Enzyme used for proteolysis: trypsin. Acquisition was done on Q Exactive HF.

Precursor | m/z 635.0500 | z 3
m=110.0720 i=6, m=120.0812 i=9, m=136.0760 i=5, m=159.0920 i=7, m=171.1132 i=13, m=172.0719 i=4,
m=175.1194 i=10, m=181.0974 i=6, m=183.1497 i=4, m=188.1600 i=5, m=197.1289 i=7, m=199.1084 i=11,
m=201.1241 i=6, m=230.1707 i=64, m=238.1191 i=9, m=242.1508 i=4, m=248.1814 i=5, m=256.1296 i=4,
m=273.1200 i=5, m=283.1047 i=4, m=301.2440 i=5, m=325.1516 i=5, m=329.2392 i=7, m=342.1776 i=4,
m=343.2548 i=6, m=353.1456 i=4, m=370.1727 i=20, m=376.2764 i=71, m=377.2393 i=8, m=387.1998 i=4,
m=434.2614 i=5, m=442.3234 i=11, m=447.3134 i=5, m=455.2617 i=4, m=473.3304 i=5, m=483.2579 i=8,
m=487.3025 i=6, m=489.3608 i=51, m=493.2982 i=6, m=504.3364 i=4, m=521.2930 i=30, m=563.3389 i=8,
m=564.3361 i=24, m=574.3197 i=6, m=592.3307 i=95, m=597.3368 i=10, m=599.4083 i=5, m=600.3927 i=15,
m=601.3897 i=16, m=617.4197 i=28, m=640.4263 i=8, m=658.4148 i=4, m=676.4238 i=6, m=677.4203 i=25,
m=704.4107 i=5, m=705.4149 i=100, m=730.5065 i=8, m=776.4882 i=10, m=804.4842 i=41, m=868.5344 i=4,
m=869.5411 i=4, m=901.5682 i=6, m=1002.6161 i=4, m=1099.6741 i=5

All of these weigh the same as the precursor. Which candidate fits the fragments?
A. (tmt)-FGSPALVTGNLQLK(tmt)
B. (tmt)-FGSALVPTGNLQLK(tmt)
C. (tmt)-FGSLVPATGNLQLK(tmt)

B, (tmt)-FGSALVPTGNLQLK(tmt).

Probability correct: 90%
Assigned peaks: 120.0812 is imm(F) | 171.1132 is PT-CO internal | 172.0719 is GN internal | 181.0974 is PT-H2O internal | 197.1289 is VP internal | 199.1084 is PT internal | 230.1707 is tag ion | 238.1191 is PTG-H2O internal | 242.1508 is LQ internal | 256.1296 is PTG internal | 273.1200 is TGN internal | 370.1727 is PTGN internal | 376.2764 is y1 | 377.2393 is b1 | 434.2614 is b2 | 483.2579 is PTGNL internal | 489.3608 is y2 | 493.2982 is a3 | 521.2930 is b3 | 564.3361 is a4 | 574.3197 is b4-H2O | 592.3307 is b4 | 599.4083 is y3-H2O | 600.3927 is y3-NH3 | 617.4197 is y3 | 677.4203 is a5 | 705.4149 is b5 | 730.5065 is y4 | 776.4882 is a6 | 804.4842 is b6 | 901.5682 is y6 | 1002.6161 is y7 | 1099.6741 is y8